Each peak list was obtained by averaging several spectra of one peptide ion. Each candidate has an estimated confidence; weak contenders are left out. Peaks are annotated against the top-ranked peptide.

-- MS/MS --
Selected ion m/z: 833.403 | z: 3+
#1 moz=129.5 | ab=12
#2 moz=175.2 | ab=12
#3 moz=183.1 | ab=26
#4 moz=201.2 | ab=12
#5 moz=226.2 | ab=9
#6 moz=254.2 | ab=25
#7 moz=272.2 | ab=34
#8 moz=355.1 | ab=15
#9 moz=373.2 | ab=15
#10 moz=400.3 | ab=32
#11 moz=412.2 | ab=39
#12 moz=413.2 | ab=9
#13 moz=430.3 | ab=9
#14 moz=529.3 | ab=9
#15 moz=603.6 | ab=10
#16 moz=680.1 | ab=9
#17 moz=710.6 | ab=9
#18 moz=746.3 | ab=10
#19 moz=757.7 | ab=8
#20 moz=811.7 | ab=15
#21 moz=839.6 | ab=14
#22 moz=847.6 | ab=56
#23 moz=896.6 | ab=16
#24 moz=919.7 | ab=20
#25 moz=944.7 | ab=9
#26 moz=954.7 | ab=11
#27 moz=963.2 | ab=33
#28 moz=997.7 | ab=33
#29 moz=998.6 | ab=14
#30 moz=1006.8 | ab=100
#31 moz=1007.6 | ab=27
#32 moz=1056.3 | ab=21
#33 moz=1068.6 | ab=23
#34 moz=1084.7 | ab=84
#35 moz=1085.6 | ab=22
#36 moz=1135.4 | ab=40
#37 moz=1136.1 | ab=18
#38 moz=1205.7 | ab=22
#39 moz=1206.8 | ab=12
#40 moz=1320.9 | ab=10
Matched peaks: {"175.2": "y1 +R", "272.2": "y2 +P", "400.3": "y3 +K", "839.6": "y8", "896.6": "y9 +G", "997.7": "y10 +T", "1068.6": "y11 +A", "1205.7": "y12 +H", "603.6": "y12++", "1320.9": "y13 +D", "710.6": "y14++ +V", "746.3": "y15++ +A", "811.7": "y16++ +M", "919.7": "y18++ +SE", "963.2": "y19++ +S", "1006.8": "y20++ +S", "1056.3": "y21++ +V", "1084.7": "y22++ +G", "1135.4": "y23++ +T", "254.2": "y2-H2O", "998.6": "y10 M+1", "1206.8": "y12 M+1"}
Ranking:
#1 ASATGVSSSEMAVDHATGPGAVDKPR (prob. 99%)
Formula: C102H168N32O39S
Calculated monoisotopic mass: 2497.1867 Da
Residues whose order the peaks leave open: A1-A3, S9-E10, P19-D23

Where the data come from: Organism: Zea mays. MS/MS fragmentation: HCD. Fragments were measured at unit resolution, so match them within 0.5 m/z.